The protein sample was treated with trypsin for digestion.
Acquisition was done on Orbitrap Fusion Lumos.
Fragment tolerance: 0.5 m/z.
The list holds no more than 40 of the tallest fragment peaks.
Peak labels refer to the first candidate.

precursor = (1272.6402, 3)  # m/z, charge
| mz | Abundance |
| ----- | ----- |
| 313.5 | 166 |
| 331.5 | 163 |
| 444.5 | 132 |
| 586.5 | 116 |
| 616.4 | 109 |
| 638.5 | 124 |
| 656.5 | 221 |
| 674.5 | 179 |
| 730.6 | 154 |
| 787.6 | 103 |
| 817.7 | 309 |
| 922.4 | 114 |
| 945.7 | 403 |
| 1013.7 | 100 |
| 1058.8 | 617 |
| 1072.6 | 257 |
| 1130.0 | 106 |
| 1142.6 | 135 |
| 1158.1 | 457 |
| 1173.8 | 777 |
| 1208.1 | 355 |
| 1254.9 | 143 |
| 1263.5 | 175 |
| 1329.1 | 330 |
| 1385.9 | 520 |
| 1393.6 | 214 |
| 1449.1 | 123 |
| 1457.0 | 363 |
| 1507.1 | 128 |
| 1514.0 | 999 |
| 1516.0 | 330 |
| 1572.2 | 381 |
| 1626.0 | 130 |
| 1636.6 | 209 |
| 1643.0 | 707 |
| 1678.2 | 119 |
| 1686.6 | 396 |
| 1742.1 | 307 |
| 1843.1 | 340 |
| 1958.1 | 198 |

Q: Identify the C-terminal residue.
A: Arginine, written R.

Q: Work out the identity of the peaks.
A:
| m/z | ion |
|---|---|
| 586.5 | y5+ |
| 730.6 | y7+ |
| 817.7 | y8+ |
| 945.7 | y9+ |
| 1058.8 | y10+ |
| 1173.8 | y11+ |
| 1385.9 | y13+ |
| 1457.0 | y14+ |
| 1514.0 | y15+ |
| 1643.0 | y16+ |
| 1742.1 | y17+ |
| 1843.1 | y18+ |
| 922.4 | y18++ |
| 1958.1 | y19+ |
| 1072.6 | y21++ |
| 1130.0 | y22++ |
| 1158.1 | y23++ |
| 1208.1 | y24++ |
| 1329.1 | y26++ |
| 1393.6 | y27++ |
| 1572.2 | y30++ |
| 1636.6 | y31++ |
| 444.5 | b4+ |
| 674.5 | b6+ |
| 787.6 | b7+ |
| 1254.9 | y12-H2O+ |
| 1626.0 | y16-NH3+ |
| 1263.5 | y25-H2O++ |
| 1449.1 | y28-H2O++ |
| 1678.2 | y32-H2O++ |
| 1013.7 | b9-H2O+ |
| 1142.6 | b10-H2O+ |
| 656.5 | y6-NH3+ or b6-H2O+ |

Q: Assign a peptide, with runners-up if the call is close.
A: TTQITEIDEEIEVGDNADTVEGALVDIQSGSGLIKR (0.99)